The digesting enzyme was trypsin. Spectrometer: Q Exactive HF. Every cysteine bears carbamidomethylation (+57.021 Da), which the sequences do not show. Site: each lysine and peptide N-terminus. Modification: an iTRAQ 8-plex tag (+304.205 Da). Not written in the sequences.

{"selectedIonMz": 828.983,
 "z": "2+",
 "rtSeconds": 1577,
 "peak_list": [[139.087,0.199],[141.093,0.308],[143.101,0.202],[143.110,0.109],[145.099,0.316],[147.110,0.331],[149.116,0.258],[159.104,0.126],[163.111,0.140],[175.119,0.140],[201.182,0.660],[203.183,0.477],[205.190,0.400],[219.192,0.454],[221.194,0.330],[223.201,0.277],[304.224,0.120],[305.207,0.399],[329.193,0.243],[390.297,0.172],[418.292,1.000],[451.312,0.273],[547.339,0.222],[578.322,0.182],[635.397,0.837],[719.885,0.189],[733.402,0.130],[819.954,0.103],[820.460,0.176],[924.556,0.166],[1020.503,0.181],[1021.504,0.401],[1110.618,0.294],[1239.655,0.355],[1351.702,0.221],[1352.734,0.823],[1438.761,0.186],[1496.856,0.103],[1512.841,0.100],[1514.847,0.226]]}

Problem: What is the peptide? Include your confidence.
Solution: {"LEGEYKPGR": "secure, 99%"}

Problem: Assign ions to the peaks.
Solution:
175.12	y1
329.19	y3
390.30	a1
418.29	b1
547.34	b2
733.40	b4
820.46	parent-NH3^2+
924.56	y5
1110.62	y7
1239.66	y8